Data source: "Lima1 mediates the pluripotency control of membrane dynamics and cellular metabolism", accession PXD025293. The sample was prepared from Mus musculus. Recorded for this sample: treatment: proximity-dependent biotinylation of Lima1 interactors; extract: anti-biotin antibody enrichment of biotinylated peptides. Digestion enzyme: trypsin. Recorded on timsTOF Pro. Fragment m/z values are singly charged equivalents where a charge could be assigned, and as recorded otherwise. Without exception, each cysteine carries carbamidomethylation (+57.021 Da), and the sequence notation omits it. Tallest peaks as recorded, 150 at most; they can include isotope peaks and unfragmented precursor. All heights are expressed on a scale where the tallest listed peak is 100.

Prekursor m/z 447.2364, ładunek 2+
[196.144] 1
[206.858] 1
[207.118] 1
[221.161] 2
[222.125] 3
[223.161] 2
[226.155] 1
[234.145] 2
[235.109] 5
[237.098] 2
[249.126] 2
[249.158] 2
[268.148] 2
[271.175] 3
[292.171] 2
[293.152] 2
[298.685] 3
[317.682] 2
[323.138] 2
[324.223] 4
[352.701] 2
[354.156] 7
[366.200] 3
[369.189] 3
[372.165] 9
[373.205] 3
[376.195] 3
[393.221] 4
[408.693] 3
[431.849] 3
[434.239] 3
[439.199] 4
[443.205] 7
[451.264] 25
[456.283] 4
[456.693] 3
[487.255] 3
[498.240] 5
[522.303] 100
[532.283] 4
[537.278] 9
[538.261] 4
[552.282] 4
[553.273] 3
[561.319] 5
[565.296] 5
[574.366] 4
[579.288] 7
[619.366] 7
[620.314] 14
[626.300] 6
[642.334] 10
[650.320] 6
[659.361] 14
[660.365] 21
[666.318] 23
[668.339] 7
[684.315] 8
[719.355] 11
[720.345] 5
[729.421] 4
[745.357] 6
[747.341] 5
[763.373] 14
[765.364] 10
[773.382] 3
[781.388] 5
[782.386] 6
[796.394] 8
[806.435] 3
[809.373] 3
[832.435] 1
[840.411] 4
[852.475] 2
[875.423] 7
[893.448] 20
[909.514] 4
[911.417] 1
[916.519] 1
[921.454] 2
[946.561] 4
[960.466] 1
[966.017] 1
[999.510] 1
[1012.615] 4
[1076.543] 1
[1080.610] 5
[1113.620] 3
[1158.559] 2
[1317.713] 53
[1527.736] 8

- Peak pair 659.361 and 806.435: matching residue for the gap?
  It works out to 147.074, which fits phenylalanine (F) (residue mass 147.068).

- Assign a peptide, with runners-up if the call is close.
  SFHAYIR [high, 98%]

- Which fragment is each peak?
  * 235.109 = b2
* 271.175 = y2-NH3
* 354.156 = b3-H2O
* 372.165 = b3
* 434.239 = y3-NH3
* 443.205 = b4
* 451.264 = y3
* 522.303 = y4
* 642.334 = y5-NH3
* 659.361 = y5
* 719.355 = b6
* 806.435 = y6